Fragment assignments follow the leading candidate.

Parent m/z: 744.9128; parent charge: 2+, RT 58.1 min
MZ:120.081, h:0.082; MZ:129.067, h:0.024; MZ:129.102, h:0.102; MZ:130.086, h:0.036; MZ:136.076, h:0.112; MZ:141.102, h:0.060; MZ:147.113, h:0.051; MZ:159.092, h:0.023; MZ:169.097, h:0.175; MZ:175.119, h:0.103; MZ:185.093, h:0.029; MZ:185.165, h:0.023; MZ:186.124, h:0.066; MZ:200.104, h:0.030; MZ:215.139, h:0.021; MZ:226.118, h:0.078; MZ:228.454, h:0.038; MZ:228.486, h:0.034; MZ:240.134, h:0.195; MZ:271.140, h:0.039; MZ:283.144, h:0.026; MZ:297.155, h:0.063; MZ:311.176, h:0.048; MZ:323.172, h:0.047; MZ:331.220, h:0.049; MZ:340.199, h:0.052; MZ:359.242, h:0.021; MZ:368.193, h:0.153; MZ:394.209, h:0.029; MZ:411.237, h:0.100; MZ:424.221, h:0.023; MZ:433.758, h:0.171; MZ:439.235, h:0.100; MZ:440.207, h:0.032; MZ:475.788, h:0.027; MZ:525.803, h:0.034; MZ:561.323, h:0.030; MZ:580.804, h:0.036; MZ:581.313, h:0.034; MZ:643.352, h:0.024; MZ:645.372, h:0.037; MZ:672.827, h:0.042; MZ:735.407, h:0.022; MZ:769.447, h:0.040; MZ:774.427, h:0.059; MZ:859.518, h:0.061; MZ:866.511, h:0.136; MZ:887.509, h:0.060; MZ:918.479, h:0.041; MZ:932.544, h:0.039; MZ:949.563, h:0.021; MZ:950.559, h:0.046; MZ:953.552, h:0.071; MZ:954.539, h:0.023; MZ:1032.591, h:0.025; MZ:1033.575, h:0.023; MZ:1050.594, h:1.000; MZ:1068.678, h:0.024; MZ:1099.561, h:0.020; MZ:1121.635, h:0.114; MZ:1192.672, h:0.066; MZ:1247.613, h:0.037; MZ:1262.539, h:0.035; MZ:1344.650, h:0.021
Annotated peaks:
  129.067 b2+
  141.102 AP-CO internal
  169.097 AP internal
  175.119 y1+
  185.093 PS internal
  200.104 b3+
  226.118 GAP internal
  240.134 APA internal
  297.155 b4+
  340.199 a5+
  359.242 y3+
  368.193 b5+
  411.237 a6+
  424.221 PAAPS internal
  433.758 y8++
  439.235 b6+
  525.803 y10++
  561.323 y11++
  645.372 y13++
  769.447 y7+
  866.511 y8+
  953.552 y9+
  1032.591 y10-H2O+
  1033.575 y10-NH3+
  1050.594 y10+
  1121.635 y11+
  1192.672 y12+
Match: AGAPAAPSPPALELAR (0.99)
Chemical formula: C66H109N19O20 | Calculated monoisotopic mass: 1487.8096 Da | Explained intensity: 66% | Backbone bonds with an ion: 10 of 15 | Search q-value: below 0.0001 | Protein match: Xyloside xylosyltransferase 1 (XXYLT1, Q8NBI6) | Protein positions: 60-75 | Precursor neutral mass: 1487.811 Da

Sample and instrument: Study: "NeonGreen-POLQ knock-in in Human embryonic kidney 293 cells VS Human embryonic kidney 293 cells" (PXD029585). This one is from Homo sapiens. Conditions of this sample: strain: HEK-293T; material: nuclear extract; extract: mNeonGreen-Trap immunoprecipitation. The proteins had been digested by trypsin. Spectra were acquired by HCD fragmentation; the instrument was Orbitrap Exploris 480.